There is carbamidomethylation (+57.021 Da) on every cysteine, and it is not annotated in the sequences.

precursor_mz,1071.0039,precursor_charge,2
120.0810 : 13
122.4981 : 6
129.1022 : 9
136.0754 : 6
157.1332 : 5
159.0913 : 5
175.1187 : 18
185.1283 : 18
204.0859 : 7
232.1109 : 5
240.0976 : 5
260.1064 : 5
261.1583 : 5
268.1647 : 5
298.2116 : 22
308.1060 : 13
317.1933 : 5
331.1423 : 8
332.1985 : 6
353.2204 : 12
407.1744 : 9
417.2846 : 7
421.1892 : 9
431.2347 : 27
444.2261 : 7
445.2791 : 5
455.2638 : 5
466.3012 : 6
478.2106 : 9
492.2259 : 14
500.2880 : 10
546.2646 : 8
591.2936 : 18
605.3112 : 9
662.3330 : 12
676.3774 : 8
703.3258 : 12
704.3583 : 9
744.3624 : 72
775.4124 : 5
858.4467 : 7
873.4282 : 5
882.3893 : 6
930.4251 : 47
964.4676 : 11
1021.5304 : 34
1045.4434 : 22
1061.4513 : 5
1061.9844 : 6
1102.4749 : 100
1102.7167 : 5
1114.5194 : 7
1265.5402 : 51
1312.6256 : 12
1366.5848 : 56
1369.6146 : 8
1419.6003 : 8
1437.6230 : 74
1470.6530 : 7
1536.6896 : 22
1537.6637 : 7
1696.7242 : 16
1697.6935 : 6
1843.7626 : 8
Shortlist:
* LAIFCVATYGDGEPTDNAAR | 99%
PTMs: only the fixed ones
Chemical formula: C92H141N25O32S
Monoisotopic mass: 2139.9895 Da
Cleavages seen: 15 of 19
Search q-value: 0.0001
Neutral mass: 2139.993 Da
Order taken from the database: L1-A2, G12-E13, P14-T15
Assignments:
| m/z | ion |
|---|---|
| 175.12 | y1+ |
| 317.19 | y3+ |
| 431.23 | y4+ |
| 546.26 | y5+ |
| 744.36 | y7+ |
| 930.43 | y9+ |
| 1045.44 | y10+ |
| 1102.47 | y11+ |
| 1265.54 | y12+ |
| 1366.58 | y13+ |
| 1437.62 | y14+ |
| 1536.69 | y15+ |
| 1696.72 | y16+ |
| 185.13 | b2+ |
| 298.21 | b3+ |
| 445.28 | b4+ |
| 605.31 | b5+ |
| 775.41 | b7+ |
| 1419.60 | y14-H2O+ |
| 858.45 | b8-H2O+ |
| 157.13 | a2+ |
| 417.28 | a4+ |
| 232.11 | internal-CV-CO |
| 260.11 | internal-CV |
| 261.16 | internal-IF |
| 308.11 | internal-FC |
| 331.14 | internal-CVA |
| 332.20 | internal-AIF |
| 407.17 | internal-FCV |
| 421.19 | internal-IFC |
| 478.21 | internal-FCVA |
| 492.23 | internal-AIFC |
| 120.08 | F immonium |
| 136.08 | Y immonium |

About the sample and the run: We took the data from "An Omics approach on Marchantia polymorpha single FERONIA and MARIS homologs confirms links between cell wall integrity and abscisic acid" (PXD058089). The biological material was derived from Marchantia polymorpha. Recorded for this sample: run type: fraction series; material: thallus with rhizoids; pooled conditions: Tak-1, Tak-2, Mpfer-1, Mpmri-1; extract: strong cation exchange fractionation; fraction: SCX fraction 7. Peptides were generated by digestion with trypsin. Fragmentation by HCD; spectra measured on Q Exactive Plus.